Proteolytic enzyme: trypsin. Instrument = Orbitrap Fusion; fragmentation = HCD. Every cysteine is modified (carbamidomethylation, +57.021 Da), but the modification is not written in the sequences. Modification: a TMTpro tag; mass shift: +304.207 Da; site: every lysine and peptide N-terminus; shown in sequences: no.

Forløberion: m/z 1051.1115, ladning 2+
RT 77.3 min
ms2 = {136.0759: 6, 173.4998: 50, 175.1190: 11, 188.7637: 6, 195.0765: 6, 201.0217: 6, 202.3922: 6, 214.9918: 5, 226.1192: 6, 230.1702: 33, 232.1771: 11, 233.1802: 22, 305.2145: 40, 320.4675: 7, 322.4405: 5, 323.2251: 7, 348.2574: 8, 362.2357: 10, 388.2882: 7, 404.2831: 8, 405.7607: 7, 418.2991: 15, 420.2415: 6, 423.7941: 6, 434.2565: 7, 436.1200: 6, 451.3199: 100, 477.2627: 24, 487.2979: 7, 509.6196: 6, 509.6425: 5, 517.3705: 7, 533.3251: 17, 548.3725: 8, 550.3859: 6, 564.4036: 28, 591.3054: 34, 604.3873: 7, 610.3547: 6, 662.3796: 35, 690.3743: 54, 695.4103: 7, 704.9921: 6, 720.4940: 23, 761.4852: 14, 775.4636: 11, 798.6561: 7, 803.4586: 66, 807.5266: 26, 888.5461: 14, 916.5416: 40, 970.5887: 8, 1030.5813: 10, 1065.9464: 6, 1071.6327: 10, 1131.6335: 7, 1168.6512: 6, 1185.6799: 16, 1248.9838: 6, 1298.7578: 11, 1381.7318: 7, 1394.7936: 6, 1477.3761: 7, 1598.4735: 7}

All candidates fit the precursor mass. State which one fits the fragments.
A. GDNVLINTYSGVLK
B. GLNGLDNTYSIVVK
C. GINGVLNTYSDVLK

Candidate A.

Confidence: very strong, 99%
Fragment annotation:
* 136.0759 = immonium Y
* 305.2145 = tag ion
* 362.2357 = b1
* 451.3199 = y1
* 477.2627 = b2
* 564.4036 = y2
* 591.3054 = b3
* 662.3796 = a4
* 690.3743 = b4
* 720.4940 = y4
* 775.4636 = a5
* 803.4586 = b5
* 807.5266 = y5
* 888.5461 = a6
* 916.5416 = b6
* 970.5887 = y6
* 1030.5813 = b7
* 1071.6327 = y7
* 1131.6335 = b8
* 1168.6512 = y8-NH3
* 1185.6799 = y8
* 1298.7578 = y9
* 1381.7318 = b10